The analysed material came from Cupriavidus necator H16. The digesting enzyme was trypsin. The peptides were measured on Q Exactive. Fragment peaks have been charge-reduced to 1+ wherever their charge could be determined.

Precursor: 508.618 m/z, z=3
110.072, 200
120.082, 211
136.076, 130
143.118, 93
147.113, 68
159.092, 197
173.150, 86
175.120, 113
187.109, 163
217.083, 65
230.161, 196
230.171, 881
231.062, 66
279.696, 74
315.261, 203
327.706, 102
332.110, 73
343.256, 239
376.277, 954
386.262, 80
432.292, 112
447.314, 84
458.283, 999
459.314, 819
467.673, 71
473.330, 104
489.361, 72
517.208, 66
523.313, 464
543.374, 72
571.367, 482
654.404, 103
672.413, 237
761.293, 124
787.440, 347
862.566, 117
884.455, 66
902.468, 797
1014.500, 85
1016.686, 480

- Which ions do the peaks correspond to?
  b2	458.283
y1	376.277
tag ion	230.171
y2-CH4SO	459.314
b6	902.468
b3	571.367
y2	523.313
b5	787.440
b1	343.256
b4	672.413
a1	315.261
b4-H2O	654.404
internal TDD	332.110
a3	543.374
internal DD	231.062
b6-H2O	884.455
internal TD	217.083

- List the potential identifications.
  (+229.16)-IDITDDVM(+15.99)K(+229.16) (0.99)

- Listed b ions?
  b1, b2, b3, b4, b5 and b6.

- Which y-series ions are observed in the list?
  y1 and y2.

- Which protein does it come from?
  Hypothetical outer membrane protein (H16_A2046, Q0KA25), residues 160 to 168.